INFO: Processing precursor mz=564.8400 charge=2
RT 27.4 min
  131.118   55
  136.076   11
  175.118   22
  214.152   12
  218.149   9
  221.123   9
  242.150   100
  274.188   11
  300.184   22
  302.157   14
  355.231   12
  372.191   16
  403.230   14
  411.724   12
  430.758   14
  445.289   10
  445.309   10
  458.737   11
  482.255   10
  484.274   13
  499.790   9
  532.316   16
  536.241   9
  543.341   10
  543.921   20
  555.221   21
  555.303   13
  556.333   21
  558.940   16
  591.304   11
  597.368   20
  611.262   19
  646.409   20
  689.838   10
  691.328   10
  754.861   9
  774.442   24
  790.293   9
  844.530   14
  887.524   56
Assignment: LQLELSK[+43.0058]VR
Estimated probability: 0.90
Molecular formula: C49H89N15O15; Calculated monoisotopic mass: 1127.6663 Da; Error: -0.7 ppm; Intensity explained: 38%; Bonds covered: 7 of 8; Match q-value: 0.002; Protein: Prelamin-A/C (LMNA, P02545)
Ions assigned: y1 (175.118); a2 (214.152); b2 (242.150); y2 (274.188); b3 (355.231); y3 (445.289); b4 (484.274); y4 (532.316); y6 (774.442); y7 (887.524)

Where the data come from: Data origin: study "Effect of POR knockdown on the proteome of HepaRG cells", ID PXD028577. The sample under study is from Homo sapiens. Sample conditions: strain: HepaRG; material: differentiated HepaRG cells; genotype: vector control. The proteins underwent trypsin digestion. Instrument: 6550 iFunnel Q-TOF LC/MS.